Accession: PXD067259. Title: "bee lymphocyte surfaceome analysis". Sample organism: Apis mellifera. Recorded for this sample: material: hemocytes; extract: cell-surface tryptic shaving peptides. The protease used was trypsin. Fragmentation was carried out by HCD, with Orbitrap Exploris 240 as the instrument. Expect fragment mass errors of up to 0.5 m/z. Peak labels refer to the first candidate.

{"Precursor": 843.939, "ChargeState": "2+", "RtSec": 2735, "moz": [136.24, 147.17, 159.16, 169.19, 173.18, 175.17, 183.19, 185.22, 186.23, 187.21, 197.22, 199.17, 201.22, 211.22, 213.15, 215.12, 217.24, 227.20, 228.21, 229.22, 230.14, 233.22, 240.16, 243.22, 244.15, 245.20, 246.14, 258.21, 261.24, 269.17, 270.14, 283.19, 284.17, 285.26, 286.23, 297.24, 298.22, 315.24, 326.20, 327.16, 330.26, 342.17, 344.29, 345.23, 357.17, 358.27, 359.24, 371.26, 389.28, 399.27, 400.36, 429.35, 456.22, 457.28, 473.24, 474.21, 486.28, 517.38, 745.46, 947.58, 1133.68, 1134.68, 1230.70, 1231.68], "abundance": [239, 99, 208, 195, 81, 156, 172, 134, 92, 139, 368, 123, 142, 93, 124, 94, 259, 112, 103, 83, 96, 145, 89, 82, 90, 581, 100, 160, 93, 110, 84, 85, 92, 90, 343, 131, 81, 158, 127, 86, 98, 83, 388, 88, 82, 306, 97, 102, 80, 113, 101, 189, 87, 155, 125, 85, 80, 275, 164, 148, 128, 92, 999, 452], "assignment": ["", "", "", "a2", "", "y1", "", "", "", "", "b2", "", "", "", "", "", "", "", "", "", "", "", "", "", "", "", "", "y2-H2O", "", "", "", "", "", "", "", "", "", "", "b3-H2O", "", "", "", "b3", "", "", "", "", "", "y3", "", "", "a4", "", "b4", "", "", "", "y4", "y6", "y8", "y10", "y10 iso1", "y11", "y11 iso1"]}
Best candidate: VPFLPGESDLDQLTR, confident
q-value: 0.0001 | From protein: Cyclin-dependent kinase 7 (LOC412339, A0A7M7L3N4) | Position in protein: 206-220 | Species: Apis mellifera | Observed mass: 1685.863 Da | Order not fixed by the main ion series: V1-P2, G6-E7, S8-D9, L10-D11, L13-T14